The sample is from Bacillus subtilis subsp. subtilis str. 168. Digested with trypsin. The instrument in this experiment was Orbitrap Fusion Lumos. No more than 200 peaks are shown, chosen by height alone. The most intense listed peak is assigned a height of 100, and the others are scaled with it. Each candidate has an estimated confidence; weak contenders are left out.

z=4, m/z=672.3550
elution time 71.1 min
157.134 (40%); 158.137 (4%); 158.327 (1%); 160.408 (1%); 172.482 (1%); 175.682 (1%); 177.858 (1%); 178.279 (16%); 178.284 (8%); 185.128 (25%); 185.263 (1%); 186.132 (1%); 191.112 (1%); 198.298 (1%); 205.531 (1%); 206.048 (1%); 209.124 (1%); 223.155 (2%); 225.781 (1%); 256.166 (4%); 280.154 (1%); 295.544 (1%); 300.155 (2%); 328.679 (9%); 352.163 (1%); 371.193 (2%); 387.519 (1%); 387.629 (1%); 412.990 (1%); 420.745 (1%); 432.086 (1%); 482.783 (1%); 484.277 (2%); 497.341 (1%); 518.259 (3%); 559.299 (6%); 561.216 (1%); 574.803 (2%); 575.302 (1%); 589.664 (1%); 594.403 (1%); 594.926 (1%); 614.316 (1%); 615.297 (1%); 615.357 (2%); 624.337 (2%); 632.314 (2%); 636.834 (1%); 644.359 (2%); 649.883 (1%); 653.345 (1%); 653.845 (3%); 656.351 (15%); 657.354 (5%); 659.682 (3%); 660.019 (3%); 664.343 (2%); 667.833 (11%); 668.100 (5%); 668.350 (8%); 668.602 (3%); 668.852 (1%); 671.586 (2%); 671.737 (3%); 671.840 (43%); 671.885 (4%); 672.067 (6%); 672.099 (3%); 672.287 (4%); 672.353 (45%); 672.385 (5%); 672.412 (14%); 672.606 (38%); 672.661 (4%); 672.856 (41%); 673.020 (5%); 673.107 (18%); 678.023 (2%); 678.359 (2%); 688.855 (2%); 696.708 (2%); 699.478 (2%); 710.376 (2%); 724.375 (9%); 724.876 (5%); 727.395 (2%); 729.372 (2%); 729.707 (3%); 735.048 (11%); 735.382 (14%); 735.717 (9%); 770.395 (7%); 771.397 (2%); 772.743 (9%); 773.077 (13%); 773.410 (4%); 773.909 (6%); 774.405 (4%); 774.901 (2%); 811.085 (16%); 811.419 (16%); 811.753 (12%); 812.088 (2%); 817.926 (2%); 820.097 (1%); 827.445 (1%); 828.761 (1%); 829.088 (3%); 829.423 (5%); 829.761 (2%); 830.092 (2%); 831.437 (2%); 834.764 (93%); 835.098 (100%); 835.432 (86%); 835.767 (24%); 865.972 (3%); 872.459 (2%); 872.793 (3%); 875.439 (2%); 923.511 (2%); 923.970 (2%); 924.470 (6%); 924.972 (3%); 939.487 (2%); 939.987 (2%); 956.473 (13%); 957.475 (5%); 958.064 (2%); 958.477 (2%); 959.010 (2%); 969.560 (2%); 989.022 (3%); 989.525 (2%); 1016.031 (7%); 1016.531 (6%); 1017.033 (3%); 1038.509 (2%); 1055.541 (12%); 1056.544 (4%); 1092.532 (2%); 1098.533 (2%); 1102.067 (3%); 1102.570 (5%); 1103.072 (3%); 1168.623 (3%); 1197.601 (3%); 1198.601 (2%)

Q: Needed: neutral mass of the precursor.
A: 2685.391 Da, obtained as 4 × (m/z − 1.00728).

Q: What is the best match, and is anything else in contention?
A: ALADLPEVKDTEVHIVWNPPWTR (prob. 99%)

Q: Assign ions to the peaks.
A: 835.098 y21^3+ isotope, 834.764 y21^3+, 835.432 y21^3+ 2nd isotope, 672.353 parent^4+, 672.856 parent^4+ 2nd isotope, 157.134 a2, 672.606 parent^4+ isotope, 185.128 b2, 835.767 y21^3+ 3rd isotope, 673.107 parent^4+ 3rd isotope, 811.419 y20^3+ isotope, 811.085 y20^3+, 656.351 y5, 735.382 y18^3+ isotope, 773.077 y19^3+ isotope, 956.473 y7, 1055.541 y8, 811.753 y20^3+ 2nd isotope, 735.048 y18^3+, 772.743 y19^3+, 328.679 y5^2+, 735.717 y18^3+ 2nd isotope, 668.350 parent-17^4+ isotope, 770.395 y6, 1016.031 b18^2+, 559.299 y4, 1016.531 b18^2+ isotope, 668.100 parent-17^4+, 957.475 y7 isotope, 657.354 y5 isotope, 1102.570 y18^2+ isotope, 158.137 a2 isotope, 256.166 b3, 1056.544 y8 isotope, 773.410 y19^3+ 2nd isotope, 659.682 y16^3+, 660.019 y16^3+ isotope, 1017.033 b18^2+ 2nd isotope, 668.602 parent-17^4+ 2nd isotope, 872.793 y22^3+ isotope, 989.022 y16^2+, 1168.623 y9, 1103.072 y18^2+ 2nd isotope, 1102.067 y18^2+, 1197.601 b21-17^2+, 865.972 b16^2+, 812.088 y20^3+ 3rd isotope, 371.193 b4, 872.459 y22^3+, 771.397 y6 isotope, 484.277 b5, 710.376 b7, 989.525 y16^2+ isotope, 939.987 y15^2+ isotope, 817.926 y13^2+, 958.477 y7 2nd isotope, 959.010 b17^2+, 1038.509 y8-17, 300.155 int LAD, 939.487 y15^2+, 875.439 y14^2+, 280.154 y4^2+, 653.345 y10^2+, 668.852 parent-17^4+ 3rd isotope, 186.132 b2 isotope

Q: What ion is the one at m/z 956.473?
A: Peak m/z 956.473 -> y7: the last 7 residues (WNPPWTR), charge 1+.

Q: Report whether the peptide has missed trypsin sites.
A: After K9; 1 in total.